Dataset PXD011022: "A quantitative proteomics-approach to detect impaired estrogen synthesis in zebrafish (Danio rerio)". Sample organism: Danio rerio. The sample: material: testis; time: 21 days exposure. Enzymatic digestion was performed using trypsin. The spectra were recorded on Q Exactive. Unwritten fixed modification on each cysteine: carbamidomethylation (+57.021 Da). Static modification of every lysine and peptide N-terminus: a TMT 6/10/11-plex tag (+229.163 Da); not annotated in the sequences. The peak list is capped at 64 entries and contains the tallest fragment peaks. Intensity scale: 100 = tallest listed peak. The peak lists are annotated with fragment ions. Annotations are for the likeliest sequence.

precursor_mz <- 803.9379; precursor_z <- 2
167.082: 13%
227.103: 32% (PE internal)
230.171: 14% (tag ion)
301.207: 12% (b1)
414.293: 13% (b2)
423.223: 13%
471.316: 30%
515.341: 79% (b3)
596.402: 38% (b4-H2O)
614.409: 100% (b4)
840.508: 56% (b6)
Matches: {"ALTVPELTQQMF": "probable"}
Modified residues: only the fixed ones; Formula: C70[13C]4H120N15[15N]O21S; Monoisotopic mass: 1605.8639 Da; Mass error: -1.7 ppm; Intensity explained: 86%; Measured neutral mass: 1605.861 Da; Specificity: one end was not made by the enzyme